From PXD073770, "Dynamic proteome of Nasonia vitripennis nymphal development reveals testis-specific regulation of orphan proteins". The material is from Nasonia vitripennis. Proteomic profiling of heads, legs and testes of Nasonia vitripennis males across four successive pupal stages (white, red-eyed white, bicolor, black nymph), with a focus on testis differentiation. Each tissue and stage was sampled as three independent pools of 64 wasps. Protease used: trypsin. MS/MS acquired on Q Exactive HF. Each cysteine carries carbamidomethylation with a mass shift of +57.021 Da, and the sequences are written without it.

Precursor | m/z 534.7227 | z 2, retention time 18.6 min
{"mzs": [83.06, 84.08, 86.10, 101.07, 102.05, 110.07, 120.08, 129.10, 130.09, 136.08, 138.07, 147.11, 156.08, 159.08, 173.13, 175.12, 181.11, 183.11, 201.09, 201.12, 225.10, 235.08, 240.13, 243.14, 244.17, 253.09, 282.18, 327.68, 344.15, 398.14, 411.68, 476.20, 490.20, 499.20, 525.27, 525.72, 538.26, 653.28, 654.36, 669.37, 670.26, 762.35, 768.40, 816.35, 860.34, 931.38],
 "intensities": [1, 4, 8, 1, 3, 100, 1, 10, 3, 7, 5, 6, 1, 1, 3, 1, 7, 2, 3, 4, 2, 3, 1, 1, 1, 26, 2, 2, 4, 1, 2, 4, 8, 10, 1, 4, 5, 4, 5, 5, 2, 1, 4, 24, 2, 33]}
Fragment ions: 538.26 [y4] | 653.28 [y5 +D] | 816.35 [y6 +Y] | 931.38 [y7 +D] | 253.09 [b2 +HD] | 344.15 [b5++ +YDR] | 490.20 [b7++ +YE] | 201.09 [y2-H2O] | 235.08 [b2-H2O] | 398.14 [b3-H2O] | 670.26 [b5-NH3] | 225.10 [a2] | 525.72 [parent-H2O++] | 102.05 [E immonium] | 110.07 [H immonium] | 136.08 [Y immonium]
Candidate: HDYDRYEA (99%)
Error: +0.0 ppm
Intensity explained: 70%
Bonds covered: 6 of 7
Organism: Nasonia vitripennis
Neutral mass: 1067.431 Da
Order not shown by the fragments: Y6-E7